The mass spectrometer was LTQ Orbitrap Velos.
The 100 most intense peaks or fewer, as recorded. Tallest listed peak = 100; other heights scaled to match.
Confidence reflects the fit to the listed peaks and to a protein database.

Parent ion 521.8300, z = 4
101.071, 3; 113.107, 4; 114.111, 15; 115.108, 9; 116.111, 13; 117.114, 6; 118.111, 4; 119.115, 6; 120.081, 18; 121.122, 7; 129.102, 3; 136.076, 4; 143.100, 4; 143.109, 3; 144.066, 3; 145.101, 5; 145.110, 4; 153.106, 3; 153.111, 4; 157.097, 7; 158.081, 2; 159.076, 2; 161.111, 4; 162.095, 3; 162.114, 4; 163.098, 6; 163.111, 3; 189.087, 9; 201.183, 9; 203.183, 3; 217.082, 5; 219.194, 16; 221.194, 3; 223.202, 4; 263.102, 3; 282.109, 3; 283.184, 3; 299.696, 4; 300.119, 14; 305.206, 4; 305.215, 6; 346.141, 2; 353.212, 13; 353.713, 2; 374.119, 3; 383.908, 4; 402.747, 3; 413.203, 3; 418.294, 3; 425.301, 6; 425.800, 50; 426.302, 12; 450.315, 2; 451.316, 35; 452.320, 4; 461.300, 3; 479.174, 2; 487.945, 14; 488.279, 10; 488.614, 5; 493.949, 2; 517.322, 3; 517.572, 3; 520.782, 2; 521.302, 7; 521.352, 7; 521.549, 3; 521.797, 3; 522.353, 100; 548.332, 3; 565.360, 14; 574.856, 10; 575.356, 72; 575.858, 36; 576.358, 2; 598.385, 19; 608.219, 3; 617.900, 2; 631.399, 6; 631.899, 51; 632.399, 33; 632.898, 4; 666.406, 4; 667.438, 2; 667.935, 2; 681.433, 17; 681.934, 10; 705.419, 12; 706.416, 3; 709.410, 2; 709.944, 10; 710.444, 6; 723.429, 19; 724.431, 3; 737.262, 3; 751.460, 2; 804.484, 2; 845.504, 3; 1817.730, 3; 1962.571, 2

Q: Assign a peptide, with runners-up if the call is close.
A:
  (+304.21)-LK(+304.21)PSDLVGTNK(+304.21): firm, 99%

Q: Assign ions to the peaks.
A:
113.107	reporter ion
114.111	reporter ion
115.108	reporter ion
116.111	reporter ion
117.114	reporter ion
118.111	reporter ion
119.115	reporter ion
121.122	reporter ion
129.102	internal VG-CO
157.097	internal VG
159.076	internal GT
282.109	internal PSD-H2O
283.184	y2²⁺
300.119	internal PSD
305.215	cleaved tag
353.212	y4-H2O²⁺
353.713	y4-H2O²⁺+i
402.747	y5-H2O²⁺
413.203	internal PSDL
418.294	b1
425.800	b2²⁺
426.302	b2²⁺+i
451.316	y1
452.320	y1+i
517.322	prec-H2O⁴⁺
517.572	prec-NH3⁴⁺
548.332	y2-NH3
565.360	y2
575.356	b5²⁺
575.858	b5²⁺+i
576.358	b5²⁺+2i
631.899	b6²⁺
632.399	b6²⁺+i
632.898	b6²⁺+2i
666.406	y3
681.433	b7²⁺
681.934	b7²⁺+i
705.419	y4-H2O
706.416	y4-H2O+i
709.944	b8²⁺
710.444	b8²⁺+i
723.429	y4
724.431	y4+i
751.460	b9-H2O²⁺
804.484	y5-H2O

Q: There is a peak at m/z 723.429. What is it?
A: The ion at m/z 723.429 is y4, corresponding to the last 4 residues (GTNK), charge 1+.